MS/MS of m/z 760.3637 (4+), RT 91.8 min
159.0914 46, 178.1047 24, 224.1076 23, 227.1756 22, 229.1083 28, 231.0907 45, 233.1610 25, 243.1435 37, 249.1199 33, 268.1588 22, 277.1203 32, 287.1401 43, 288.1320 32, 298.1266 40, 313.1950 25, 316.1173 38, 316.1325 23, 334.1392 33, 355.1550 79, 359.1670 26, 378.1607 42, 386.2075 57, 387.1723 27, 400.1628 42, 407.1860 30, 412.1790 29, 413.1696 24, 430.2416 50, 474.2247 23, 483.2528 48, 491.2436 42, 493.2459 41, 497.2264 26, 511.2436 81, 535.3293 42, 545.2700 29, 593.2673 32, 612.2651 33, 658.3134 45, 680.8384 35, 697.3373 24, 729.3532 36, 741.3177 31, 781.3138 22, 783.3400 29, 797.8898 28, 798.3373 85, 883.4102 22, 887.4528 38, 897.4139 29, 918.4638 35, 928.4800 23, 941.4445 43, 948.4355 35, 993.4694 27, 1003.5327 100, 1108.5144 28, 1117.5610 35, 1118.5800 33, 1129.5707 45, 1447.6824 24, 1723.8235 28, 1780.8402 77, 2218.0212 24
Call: EWAPGAEGVFLTGEFSGWNPFSHPYKK
Reliability: 0.99
Modifications: none | Cleavages seen: 13 of 26 | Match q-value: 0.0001 | Source protein: 1,4-alpha-glucan branching enzyme (Gbe1, A0A0G2JTB2) | Observed mass: 3037.426 Da
Peak assignments: 535.3293 = y4, 1003.5327 = y8, 1117.5610 = y9, 680.8384 = y11^2, 797.8898 = y13^2, 1723.8235 = y14, 1780.8402 = y15, 941.4445 = y16^2, 316.1325 = b2, 387.1723 = b3, 741.3177 = b7, 798.3373 = b8, 897.4139 = b9, 288.1320 = a2, 359.1670 = a3, 334.1392 = GEF internal, 412.1790 = PGAEG internal, 159.0914 = imm W

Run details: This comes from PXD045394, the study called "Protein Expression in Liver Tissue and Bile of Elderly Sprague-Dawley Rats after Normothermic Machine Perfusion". Material from Rattus norvegicus was analysed. The study asks how donor age affects liver graft quality during normothermic ex vivo machine perfusion. Livers from 3- and 12-month-old rats were either perfused for 6 hours at 37 °C or kept in static cold storage as reference (6 per group). Liver tissue and bile after perfusion were analysed by label-free proteomics. The protease used was trypsin. Data were collected on impact II.